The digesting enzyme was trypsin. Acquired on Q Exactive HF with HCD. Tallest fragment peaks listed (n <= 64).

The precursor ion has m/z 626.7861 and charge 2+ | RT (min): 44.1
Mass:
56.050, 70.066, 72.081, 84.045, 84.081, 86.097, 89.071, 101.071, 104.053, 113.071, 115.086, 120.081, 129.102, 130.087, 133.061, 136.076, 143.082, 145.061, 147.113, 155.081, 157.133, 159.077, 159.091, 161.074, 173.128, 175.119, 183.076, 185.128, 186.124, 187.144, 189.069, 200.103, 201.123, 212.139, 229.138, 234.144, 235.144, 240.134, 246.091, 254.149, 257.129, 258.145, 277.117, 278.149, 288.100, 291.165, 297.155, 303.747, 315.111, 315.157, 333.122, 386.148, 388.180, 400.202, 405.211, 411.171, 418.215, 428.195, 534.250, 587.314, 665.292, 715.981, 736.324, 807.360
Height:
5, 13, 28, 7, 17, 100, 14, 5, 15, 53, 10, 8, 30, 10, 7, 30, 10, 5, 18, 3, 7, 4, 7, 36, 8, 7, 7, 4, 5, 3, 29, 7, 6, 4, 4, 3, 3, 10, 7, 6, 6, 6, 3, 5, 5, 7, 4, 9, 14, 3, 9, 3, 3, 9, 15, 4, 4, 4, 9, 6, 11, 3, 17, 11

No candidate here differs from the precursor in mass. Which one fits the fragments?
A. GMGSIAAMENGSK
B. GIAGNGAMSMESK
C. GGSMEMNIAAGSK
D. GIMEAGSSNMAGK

Answer: A
The number of matched b and y ions is 11 for A, 2 for B, 4 for C and 1 for D.

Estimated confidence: confident
Labelled peaks: immonium E-H2O at 84.045 | immonium K-NH3 at 84.081 | immonium L/I at 86.097 | immonium M at 104.053 | internal AA-CO at 115.086 | y1-H2O at 129.102 | y1-NH3 at 130.087 | internal AA at 143.082 | internal GS at 145.061 | y1 at 147.113 | internal IA-CO at 157.133 | a2 at 161.074 | internal SI-CO at 173.128 | internal IA at 185.128 | b2 at 189.069 | internal SI at 201.123 | y2 at 234.144 | internal GSI-H2O at 240.134 | b3 at 246.091 | internal GSI at 258.145 | y3 at 291.165 | b4-H2O at 315.111 | b4 at 333.122 | y4-NH3 at 388.180 | y4 at 405.211 | b5-H2O at 428.195 | y5 at 534.250 | y6 at 665.292 | y7 at 736.324 | y8 at 807.360